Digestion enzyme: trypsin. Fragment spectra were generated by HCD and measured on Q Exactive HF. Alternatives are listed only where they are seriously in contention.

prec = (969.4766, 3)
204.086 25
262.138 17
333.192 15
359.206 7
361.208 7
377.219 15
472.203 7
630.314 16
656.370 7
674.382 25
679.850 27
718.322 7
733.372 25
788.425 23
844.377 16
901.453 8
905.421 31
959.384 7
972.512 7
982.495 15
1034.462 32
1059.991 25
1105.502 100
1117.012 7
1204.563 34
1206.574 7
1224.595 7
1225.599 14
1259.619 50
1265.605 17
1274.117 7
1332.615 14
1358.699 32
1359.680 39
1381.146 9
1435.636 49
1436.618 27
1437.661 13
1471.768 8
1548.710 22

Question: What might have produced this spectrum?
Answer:
1) KTFPTVNPSTGEVICQVAEGDKEDVDK: 99%

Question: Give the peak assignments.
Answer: {"262.138": "y2", "359.206": "b3-18", "361.208": "y3", "377.219": "b3", "472.203": "int. PSTGE", "630.314": "b12(2+)", "656.370": "b6-18", "674.382": "b6", "679.850": "b13(2+)", "718.322": "y13(2+)", "733.372": "y6", "788.425": "b7", "901.453": "b17(2+)", "905.421": "y8", "972.512": "b9", "1034.462": "y9", "1059.991": "y20(2+)", "1105.502": "y10", "1117.012": "y21(2+)", "1204.563": "y11", "1259.619": "b12", "1265.605": "y24(2+)", "1332.615": "y12", "1358.699": "b13", "1381.146": "y26-17(2+)", "1435.636": "y13", "1471.768": "b14", "1548.710": "y14"}

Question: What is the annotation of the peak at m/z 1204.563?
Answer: m/z 1204.563 represents y11, namely the last 11 residues (VAEGDKEDVDK), charge 1+.